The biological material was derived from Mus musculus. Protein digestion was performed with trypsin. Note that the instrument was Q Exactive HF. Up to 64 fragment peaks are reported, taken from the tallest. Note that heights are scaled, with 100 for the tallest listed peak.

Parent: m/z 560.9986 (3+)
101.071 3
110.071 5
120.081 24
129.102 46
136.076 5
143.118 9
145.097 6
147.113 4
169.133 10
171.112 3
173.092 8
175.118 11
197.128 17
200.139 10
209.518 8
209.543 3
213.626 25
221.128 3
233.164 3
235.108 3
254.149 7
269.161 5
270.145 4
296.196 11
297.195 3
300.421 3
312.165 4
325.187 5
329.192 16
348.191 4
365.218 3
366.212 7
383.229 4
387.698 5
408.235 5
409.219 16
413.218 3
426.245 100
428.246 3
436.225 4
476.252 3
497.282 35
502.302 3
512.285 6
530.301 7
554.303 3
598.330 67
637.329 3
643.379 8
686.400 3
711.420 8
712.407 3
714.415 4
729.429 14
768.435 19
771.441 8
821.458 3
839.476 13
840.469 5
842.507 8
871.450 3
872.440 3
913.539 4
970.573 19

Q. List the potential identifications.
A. AKPVVSFIAGITAPPGR
Certainty: secure, 99%
Competing matches: none

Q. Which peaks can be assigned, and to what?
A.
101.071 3 ?
110.071 5 ?
120.081 24 imm F
129.102 46 ?
136.076 5 ?
143.118 9 GI-CO internal
145.097 6 TA-CO internal
147.113 4 ?
169.133 10 PV-CO internal
171.112 3 GI internal
173.092 8 TA internal
175.118 11 y1+
197.128 17 PV internal
200.139 10 b2+
209.518 8 ?
209.543 3 ?
213.626 25 y4++
221.128 3 ?
233.164 3 ?
235.108 3 SF internal
254.149 7 ?
269.161 5 ?
270.145 4 TAP internal
296.196 11 PVV internal
297.195 3 b3+
300.421 3 ?
312.165 4 y3-NH3+
325.187 5 ?
329.192 16 y3+
348.191 4 SFI internal
365.218 3 b7++
366.212 7 ?
383.229 4 PVVS internal
387.698 5 ?
408.235 5 y4-H2O+
409.219 16 y4-NH3+
413.218 3 ?
426.245 100 y4+
428.246 3 ?
436.225 4 ?
476.252 3 ?
497.282 35 y5+
502.302 3 ?
512.285 6 ?
530.301 7 ?
554.303 3 ?
598.330 67 y6+
637.329 3 ?
643.379 8 PVVSFI internal
686.400 3 ?
711.420 8 y7+
712.407 3 b7-NH3+
714.415 4 ?
729.429 14 b7+
768.435 19 y8+
771.441 8 ?
821.458 3 y9-H2O+
839.476 13 y9+
840.469 5 ?
842.507 8 b8+
871.450 3 ?
872.440 3 ?
913.539 4 b9+
970.573 19 b10+

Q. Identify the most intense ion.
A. m/z 426.245 represents y4+, namely the last 4 residues (PPGR), charge 1+.

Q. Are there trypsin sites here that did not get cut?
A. None present.

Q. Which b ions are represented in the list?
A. b2, b3, b7, b8, b9 and b10.